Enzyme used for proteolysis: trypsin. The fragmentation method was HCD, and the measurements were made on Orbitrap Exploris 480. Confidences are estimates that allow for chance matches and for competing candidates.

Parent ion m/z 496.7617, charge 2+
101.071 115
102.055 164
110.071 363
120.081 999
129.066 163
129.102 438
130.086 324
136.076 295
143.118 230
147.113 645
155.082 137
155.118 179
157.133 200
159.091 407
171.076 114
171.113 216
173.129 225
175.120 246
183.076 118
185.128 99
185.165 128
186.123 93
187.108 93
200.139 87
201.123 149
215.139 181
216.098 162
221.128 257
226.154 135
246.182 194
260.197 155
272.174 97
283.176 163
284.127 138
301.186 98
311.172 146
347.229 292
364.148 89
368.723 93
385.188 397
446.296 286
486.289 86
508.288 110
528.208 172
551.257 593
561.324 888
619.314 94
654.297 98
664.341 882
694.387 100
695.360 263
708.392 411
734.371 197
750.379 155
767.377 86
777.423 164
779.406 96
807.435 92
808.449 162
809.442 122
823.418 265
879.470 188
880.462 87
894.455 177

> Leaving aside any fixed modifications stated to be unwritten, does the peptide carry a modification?
No, none to report.

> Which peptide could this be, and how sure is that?
1) AGSILFNDR, 0.99

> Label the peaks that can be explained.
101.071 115 a2+
102.055 164 ?
110.071 363 ?
120.081 999 F immonium
129.066 163 b2+
129.102 438 ?
130.086 324 ?
136.076 295 ?
143.118 230 ?
147.113 645 ?
155.082 137 ?
155.118 179 ?
157.133 200 ?
159.091 407 ?
171.076 114 ?
171.113 216 ?
173.129 225 ?
175.120 246 y1+
183.076 118 ?
185.128 99 ?
185.165 128 ?
186.123 93 ?
187.108 93 ?
200.139 87 ?
201.123 149 ?
215.139 181 ?
216.098 162 b3+
221.128 257 ?
226.154 135 ?
246.182 194 ?
260.197 155 ?
272.174 97 ?
283.176 163 ?
284.127 138 ?
301.186 98 ?
311.172 146 b4-H2O+
347.229 292 ?
364.148 89 ?
368.723 93 ?
385.188 397 ?
446.296 286 ?
486.289 86 ?
508.288 110 ?
528.208 172 ?
551.257 593 y4+
561.324 888 ?
619.314 94 ?
654.297 98 ?
664.341 882 y5+
694.387 100 ?
695.360 263 ?
708.392 411 ?
734.371 197 ?
750.379 155 ?
767.377 86 ?
777.423 164 y6+
779.406 96 ?
807.435 92 ?
808.449 162 ?
809.442 122 ?
823.418 265 ?
879.470 188 ?
880.462 87 ?
894.455 177 ?

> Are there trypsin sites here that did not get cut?
No site was missed.

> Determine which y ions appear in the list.
y1, y4, y5 and y6.